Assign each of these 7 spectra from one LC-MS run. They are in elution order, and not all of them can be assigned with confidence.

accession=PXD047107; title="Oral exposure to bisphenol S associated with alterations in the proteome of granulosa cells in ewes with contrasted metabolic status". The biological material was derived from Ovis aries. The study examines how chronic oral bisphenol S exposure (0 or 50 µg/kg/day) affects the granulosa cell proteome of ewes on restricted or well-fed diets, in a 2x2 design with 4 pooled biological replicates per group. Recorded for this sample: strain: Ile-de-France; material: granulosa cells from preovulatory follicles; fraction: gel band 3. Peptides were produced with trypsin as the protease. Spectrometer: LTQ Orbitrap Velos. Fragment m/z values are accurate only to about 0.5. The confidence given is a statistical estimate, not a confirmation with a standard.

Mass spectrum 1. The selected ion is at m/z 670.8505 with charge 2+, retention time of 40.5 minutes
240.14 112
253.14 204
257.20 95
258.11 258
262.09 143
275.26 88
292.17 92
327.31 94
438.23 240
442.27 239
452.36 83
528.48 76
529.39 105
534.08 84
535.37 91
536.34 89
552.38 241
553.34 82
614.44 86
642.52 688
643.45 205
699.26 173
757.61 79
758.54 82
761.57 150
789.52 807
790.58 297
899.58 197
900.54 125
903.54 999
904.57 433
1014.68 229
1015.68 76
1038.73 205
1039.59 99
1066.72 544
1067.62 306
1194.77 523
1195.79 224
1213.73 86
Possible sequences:
* (+57.02)-LRDSLFNYQK | 0.70
Explained peaks: 903.54 -> b7, 789.52 -> b6, 642.52 -> b5, 1066.72 -> b8, 1194.77 -> b9, 904.57 -> b7 isotope, 1067.62 -> b8 isotope, 790.58 -> b6 isotope, 552.38 -> y4, 438.23 -> y3, 442.27 -> b3, 1014.68 -> y8, 1195.79 -> b9 isotope, 643.45 -> b5 isotope, 899.58 -> y7, 699.26 -> y5, 761.57 -> a6, 900.54 -> y7 isotope, 529.39 -> b4, 257.20 -> y2-H2O, 327.31 -> b2, 535.37 -> y4-NH3, 275.26 -> y2, 614.44 -> a5, 452.36 -> b7^2+, 553.34 -> y4 isotope, 1015.68 -> y8 isotope

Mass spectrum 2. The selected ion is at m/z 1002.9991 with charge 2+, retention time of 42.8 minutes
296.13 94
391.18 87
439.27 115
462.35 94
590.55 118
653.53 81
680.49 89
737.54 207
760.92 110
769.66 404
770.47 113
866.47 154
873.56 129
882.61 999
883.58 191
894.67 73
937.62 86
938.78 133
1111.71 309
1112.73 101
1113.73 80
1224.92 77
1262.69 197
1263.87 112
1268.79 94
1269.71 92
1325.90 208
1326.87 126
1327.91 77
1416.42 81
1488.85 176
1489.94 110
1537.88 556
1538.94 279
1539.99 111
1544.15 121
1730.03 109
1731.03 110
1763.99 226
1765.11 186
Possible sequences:
* LKPEPDTLC(+71.04)AEFKADEK | 0.75
Explained peaks: 882.61 -> y15^2+, 1537.88 -> y13, 769.66 -> y13^2+, 1111.71 -> y9, 1538.94 -> y13 isotope, 1763.99 -> y15, 1325.90 -> y11, 737.54 -> y6, 1765.11 -> y15 isotope, 866.47 -> y7, 873.56 -> y15-H2O^2+, 1326.87 -> y11 isotope, 1544.15 -> b13, 590.55 -> y5, 1731.03 -> b15 isotope, 1730.03 -> b15, 1112.73 -> y9 isotope, 462.35 -> y4, 1268.79 -> b11, 1269.71 -> b11 isotope, 680.49 -> b6, 391.18 -> y3, 937.62 -> y8, 1224.92 -> y10, 894.67 -> b8

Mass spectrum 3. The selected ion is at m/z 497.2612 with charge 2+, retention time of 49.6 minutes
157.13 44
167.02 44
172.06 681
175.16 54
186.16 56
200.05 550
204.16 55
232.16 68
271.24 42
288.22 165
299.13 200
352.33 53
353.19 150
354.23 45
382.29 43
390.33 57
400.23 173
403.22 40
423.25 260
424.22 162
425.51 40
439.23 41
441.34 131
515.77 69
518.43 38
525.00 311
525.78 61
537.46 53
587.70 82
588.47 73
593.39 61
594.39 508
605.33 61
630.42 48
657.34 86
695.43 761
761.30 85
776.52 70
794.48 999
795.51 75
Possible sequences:
* (+57.02)-AAVTGFWGK | 0.65
Explained peaks: 794.48 -> y7, 695.43 -> y6, 172.06 -> a2, 200.05 -> b2, 594.39 -> y5, 299.13 -> b3, 400.23 -> b4, 795.51 -> y7 isotope, 776.52 -> y7-H2O, 390.33 -> y3, 186.16 -> y2-H2O, 204.16 -> y2, 537.46 -> y4, 382.29 -> b4-H2O, 271.24 -> a3, 439.23 -> b5-H2O

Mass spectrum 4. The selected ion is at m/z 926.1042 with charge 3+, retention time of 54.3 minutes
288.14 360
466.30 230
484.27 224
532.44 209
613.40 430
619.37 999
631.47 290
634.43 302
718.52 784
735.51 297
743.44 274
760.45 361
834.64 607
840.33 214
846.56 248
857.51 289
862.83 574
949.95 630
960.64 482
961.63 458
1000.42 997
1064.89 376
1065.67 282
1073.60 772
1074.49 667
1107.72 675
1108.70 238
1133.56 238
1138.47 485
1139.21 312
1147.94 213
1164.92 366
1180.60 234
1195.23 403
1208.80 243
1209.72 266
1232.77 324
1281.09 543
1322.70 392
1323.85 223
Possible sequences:
* SENGLEFTSSGSAN(+0.98)TETTKVTGSLETK | 0.55
* SEN(+0.98)GLEFTSSGSANTETTKVTGSLETK | 0.25
The site of the modification is ambiguous.
Explained peaks (best match): 1000.42 -> y20^2+, 949.95 -> y19^2+, 834.64 -> y8 or y16^2+, 862.83 -> y17^2+, 1281.09 -> y25^2+, 1138.47 -> y22^2+, 613.40 -> b6-NH3, 1195.23 -> y23^2+, 1164.92 -> y11, 760.45 -> b7-NH3, 634.43 -> y6, 735.51 -> y7, 857.51 -> b17^2+, 484.27 -> b5-NH3, 532.44 -> y10^2+

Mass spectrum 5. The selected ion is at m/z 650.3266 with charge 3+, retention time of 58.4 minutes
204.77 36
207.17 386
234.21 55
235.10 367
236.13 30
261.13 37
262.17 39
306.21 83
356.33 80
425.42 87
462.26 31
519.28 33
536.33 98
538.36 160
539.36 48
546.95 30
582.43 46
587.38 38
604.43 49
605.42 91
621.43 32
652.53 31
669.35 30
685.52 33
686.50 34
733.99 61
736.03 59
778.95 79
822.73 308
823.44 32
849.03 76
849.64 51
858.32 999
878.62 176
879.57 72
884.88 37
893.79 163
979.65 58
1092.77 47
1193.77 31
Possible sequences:
* YAASSYLTLTGSEWK(+57.02)SK | 0.70
Explained peaks: 858.32 -> y15^2+ or b15^2+, 207.17 -> a2, 235.10 -> b2, 822.73 -> y14^2+, 878.62 -> y7, 893.79 -> y16^2+, 536.33 -> b10^2+, 605.42 -> y4, 306.21 -> b3, 778.95 -> y13^2+, 849.03 -> y15-H2O^2+, 879.57 -> y7 isotope, 979.65 -> y8, 234.21 -> y2, 1092.77 -> y9, 587.38 -> y4-H2O, 1193.77 -> y10, 462.26 -> b5-H2O, 546.95 -> y9^2+

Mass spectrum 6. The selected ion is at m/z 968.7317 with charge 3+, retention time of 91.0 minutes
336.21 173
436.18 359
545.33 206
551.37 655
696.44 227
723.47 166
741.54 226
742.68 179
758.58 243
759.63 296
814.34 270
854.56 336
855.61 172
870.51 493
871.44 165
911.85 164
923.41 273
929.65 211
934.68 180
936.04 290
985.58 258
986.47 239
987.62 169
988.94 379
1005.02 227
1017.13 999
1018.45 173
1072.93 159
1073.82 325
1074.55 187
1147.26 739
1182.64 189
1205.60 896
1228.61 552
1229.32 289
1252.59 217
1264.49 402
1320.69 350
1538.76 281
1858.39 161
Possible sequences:
* LTYAYFIGGDAGDAFDGYDFGDDSSDK with a sodium ion in place of a proton (+21.982 Da) (unlocalised) | 0.90
Explained peaks: 1017.13 -> y20^2+, 1205.60 -> y11, 1147.26 -> y22^2+, 551.37 -> y5, 1228.61 -> y23^2+, 870.51 -> y8, 1264.49 -> y24^2+, 436.18 -> y4, 1320.69 -> y12, 854.56 -> b7-H2O, 1073.82 -> y21^2+, 759.63 -> b6, 1538.76 -> y14, 985.58 -> y9, 741.54 -> b6-H2O, 929.65 -> b8, 855.61 -> b7-H2O isotope, 723.47 -> y7, 871.44 -> y8 isotope

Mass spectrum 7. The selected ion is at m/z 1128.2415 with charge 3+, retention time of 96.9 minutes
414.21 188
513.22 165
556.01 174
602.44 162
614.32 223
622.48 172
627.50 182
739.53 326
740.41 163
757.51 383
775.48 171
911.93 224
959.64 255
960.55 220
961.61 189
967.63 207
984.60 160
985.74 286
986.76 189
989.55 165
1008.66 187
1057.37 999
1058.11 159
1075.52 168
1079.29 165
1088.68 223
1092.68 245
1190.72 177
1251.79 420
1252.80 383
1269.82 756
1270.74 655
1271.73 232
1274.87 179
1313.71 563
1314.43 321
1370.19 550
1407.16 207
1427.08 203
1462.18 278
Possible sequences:
* ATVVC(+57.02)LISDFYPGSVN(+0.98)VVWKADGSTINQNVK | 0.40
* ATVVC(+57.02)LISDFYPGSVNVVWKADGSTIN(+0.98)QNVK | 0.05
* ATVVC(+57.02)LISDFYPGSVNVVWKADGSTINQN(+0.98)VK | 0.05
* ATVVC(+57.02)LISDFYPGSVNVVWKADGSTINQNVK with an M+1 precursor | 0.05
Explained peaks (best match): 1057.37 -> y20^2+, 1269.82 -> b11, 1270.74 -> b11 isotope, 1313.71 -> y24^2+, 1370.19 -> y25^2+, 1251.79 -> b11-H2O, 757.51 -> b7, 1252.80 -> b11-H2O isotope, 739.53 -> b7-H2O, 959.64 -> b9, 1088.68 -> b10-H2O, 1427.08 -> y26^2+, 1274.87 -> y12, 1075.52 -> y10, 513.22 -> b5-H2O, 740.41 -> b7-H2O isotope, 602.44 -> y5